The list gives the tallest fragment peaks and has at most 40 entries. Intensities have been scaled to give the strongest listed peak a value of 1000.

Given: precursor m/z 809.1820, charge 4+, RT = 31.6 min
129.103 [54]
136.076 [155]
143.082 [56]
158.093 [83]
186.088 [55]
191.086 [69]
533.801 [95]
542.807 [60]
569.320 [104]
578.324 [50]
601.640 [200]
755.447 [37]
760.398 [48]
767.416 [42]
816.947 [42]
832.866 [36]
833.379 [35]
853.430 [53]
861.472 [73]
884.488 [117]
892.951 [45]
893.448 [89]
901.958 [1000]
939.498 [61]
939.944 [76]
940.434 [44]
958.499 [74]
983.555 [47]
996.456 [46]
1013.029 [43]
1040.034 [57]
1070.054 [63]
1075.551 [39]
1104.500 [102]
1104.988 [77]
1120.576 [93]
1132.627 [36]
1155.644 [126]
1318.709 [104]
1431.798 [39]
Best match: VRLTN(deam)GLEVTAYIPGEGHNLQEHSVVMIR
Probability correct: 80%
Marked peaks:
129.103 [54] ?
136.076 [155] immonium Y
143.082 [56] ?
158.093 [83] y1-NH3
186.088 [55] ?
191.086 [69] ?
533.801 [95] b10-H2O^2+
542.807 [60] b10^2+
569.320 [104] b11-H2O^2+
578.324 [50] b11^2+
601.640 [200] y16^3+
755.447 [37] b7
760.398 [48] y13^2+
767.416 [42] ?
816.947 [42] ?
832.866 [36] ?
833.379 [35] ?
853.430 [53] y15^2+
861.472 [73] ?
884.488 [117] b8
892.951 [45] y16-H2O^2+
893.448 [89] y16-NH3^2+
901.958 [1000] y16^2+
939.498 [61] ?
939.944 [76] ?
940.434 [44] ?
958.499 [74] y17^2+
983.555 [47] b9
996.456 [46] ?
1013.029 [43] ?
1040.034 [57] y18^2+
1070.054 [63] ?
1075.551 [39] y19^2+
1104.500 [102] ?
1104.988 [77] ?
1120.576 [93] ?
1132.627 [36] ?
1155.644 [126] b11
1318.709 [104] b12
1431.798 [39] b13

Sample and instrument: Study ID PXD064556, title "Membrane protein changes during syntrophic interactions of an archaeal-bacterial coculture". The study's record names Nitratidesulfovibrio vulgaris str. Hildenborough and Methanococcus maripaludis S2. Experimental condition: material: whole cells; medium: CCMA medium, anaerobic, 37 °C; time: stationary phase. The protein sample was treated with trypsin for digestion. Instrument used: Orbitrap Exploris 480. Fragmentation used: HCD.